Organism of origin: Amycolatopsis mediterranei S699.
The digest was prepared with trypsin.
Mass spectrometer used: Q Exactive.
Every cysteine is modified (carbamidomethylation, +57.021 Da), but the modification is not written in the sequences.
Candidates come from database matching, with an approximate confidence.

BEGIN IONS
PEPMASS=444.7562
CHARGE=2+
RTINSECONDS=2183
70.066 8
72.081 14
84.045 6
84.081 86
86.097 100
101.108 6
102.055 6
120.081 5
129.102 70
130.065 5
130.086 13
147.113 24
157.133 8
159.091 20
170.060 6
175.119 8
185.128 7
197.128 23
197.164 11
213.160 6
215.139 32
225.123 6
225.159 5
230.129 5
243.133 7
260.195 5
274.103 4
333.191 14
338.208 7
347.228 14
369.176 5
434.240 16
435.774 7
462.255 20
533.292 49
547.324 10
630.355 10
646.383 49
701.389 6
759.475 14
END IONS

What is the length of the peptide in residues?
The peptide has 8 residues.

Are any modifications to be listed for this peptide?
No modifications to list.

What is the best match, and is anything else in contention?
ELLADSLK
Assignment confidence: confident, 99%

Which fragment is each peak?
y1+ +K: 147.113
y2+ +L: 260.195
y3+ +S: 347.228
y4+ +D: 462.255
y5+ +A: 533.292
b2+ +EL: 243.133
y1-H2O+: 129.102
y1-NH3+: 130.086
b2-H2O+: 225.123
b3-H2O+: 338.208
a1+: 102.055
a2+: 215.139
int LA-CO: 157.133
int LA: 185.128
int ADS: 274.103
immonium E-H2O: 84.045
immonium K-NH3: 84.081
immonium L/I: 86.097
immonium K: 101.108